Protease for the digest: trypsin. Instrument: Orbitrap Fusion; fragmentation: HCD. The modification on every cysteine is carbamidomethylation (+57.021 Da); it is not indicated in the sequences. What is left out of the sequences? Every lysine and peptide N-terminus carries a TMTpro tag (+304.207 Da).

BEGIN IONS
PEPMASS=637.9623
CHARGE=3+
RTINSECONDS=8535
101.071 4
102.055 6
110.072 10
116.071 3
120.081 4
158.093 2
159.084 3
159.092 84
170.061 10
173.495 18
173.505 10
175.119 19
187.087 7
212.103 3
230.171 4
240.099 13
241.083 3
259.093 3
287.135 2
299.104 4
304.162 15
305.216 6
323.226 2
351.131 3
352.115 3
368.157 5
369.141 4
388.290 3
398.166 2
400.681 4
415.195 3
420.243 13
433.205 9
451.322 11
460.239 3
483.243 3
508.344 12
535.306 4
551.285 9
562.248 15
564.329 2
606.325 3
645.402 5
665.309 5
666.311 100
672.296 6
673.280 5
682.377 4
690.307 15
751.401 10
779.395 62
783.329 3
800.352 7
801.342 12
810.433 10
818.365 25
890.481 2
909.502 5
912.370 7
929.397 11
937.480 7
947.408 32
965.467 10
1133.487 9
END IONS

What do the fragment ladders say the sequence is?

A precursor at m/z 637.9623 with charge 3+ means a neutral mass of 1910.865 Da.

y series read C-terminus first; origin at water plus a proton (19.018):
y1 175.119: +156.101 = R
y2 304.162: +129.043 = E
y3 433.205: +129.043 = E
y4 562.248: +129.043 = E
y5 690.307: +128.059 = Q
y6 818.365: +128.058 = Q
y7 947.408: +129.043 = E
y8 1133.487: +186.079 = W
From the end of the y ladder to the whole peptide (MH+): 778.39 = residues left unassigned

b series | from N-terminus | start H+ (1.007):
b1 420.243: +419.236 = D with the terminal +304.21
b2 551.285: +131.042 = M
b3 666.311: +115.026 = D
b4 779.395: +113.084 = L/I
b5 965.467: +186.072 = W

DMDLWEQQEEER matches; calculated mass 1910.864 Da. The mass differences alone cannot distinguish L from I.

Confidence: confident
Interpreted peaks:
immonium Q 101.071
immonium E 102.055
y1-NH3 158.093
immonium W 159.092
y1 175.119
int. EE-H2O 241.083
int. EE 259.093
y2-NH3 287.135
y2 304.162
cleaved tag 305.216
y6-H2O^2 400.681
y3-H2O 415.195
b1 420.243
y3 433.205
b2 551.285
y4 562.248
b3 666.311
y5-H2O 672.296
y5-NH3 673.280
y5 690.307
a4 751.401
b4 779.395
y6-H2O 800.352
y6-NH3 801.342
y6 818.365
y7-H2O 929.397
a5 937.480
y7 947.408
b5 965.467
y8 1133.487